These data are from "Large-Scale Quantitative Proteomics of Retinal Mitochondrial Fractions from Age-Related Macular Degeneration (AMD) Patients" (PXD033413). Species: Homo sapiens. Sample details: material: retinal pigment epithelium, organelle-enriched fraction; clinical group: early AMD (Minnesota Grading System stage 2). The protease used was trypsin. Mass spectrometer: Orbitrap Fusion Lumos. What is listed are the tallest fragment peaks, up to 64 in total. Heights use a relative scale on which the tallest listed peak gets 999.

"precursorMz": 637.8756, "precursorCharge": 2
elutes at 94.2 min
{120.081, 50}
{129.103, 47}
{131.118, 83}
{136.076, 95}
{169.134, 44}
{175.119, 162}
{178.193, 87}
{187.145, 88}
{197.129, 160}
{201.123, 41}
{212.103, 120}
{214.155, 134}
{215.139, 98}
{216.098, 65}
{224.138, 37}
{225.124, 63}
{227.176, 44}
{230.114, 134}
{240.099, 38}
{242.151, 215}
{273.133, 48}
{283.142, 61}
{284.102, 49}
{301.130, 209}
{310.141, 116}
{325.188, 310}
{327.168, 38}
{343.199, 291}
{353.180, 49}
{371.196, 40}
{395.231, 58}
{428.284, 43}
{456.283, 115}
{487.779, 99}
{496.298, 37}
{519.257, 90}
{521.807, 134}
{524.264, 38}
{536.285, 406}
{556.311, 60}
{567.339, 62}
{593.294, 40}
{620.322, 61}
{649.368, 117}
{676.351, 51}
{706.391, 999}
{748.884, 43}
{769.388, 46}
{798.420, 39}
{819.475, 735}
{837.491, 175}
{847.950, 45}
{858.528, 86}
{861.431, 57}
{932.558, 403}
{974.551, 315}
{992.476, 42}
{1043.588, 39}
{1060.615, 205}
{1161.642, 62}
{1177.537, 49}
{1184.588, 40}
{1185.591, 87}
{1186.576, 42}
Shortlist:
- ITQLLGLPTYR: confident
Calculated mass: 1273.7394 Da; Precursor mass error: -2.2 ppm; Share of listed intensity explained: 64%; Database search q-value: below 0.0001; Measured neutral mass: 1273.737 Da; Residues the ladder does not order: I1-T2, P8-Y10
Peak assignments:
136.076  Y immonium
175.119  y1
187.145  a2
197.129  b2-H2O
212.103  internal TQ-H2O
214.155  internal QL-CO
215.139  b2
227.176  internal LL
230.114  internal TQ
242.151  internal QL
325.188  y5^2
343.199  b3
456.283  b4
519.257  y4-NH3
521.807  y9-H2O^2
536.285  y4
649.368  y5
706.391  y6
819.475  y7
932.558  y8
1043.588  y9-NH3
1060.615  y9